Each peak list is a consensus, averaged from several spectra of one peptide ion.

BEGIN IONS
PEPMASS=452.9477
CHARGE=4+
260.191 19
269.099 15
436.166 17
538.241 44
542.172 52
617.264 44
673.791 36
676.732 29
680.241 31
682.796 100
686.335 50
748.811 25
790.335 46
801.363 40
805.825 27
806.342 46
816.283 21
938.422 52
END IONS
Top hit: TPDMSAMHHDSSHDLK
Confidence: good
Other candidates: none found
Molecular formula: C73H113N23O27S2
Intensity explained: 58%
Backbone bonds with an ion: 7 of 15
Order not fixed by the main ion series: T1-P2, D3-M4, S5-M7, S11-D14, L15-K16
Ions assigned:
* 260.191 = y2
* 269.099 = MH internal
* 436.166 = b8 2+
* 538.241 = y9 2+
* 673.791 = y12-H2O 2+
* 682.796 = y12 2+
* 686.335 = y6
* 801.363 = y7
* 805.825 = y14 2+
* 938.422 = y8

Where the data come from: Species sampled: Zea mays. The peptide ions were fragmented by CID.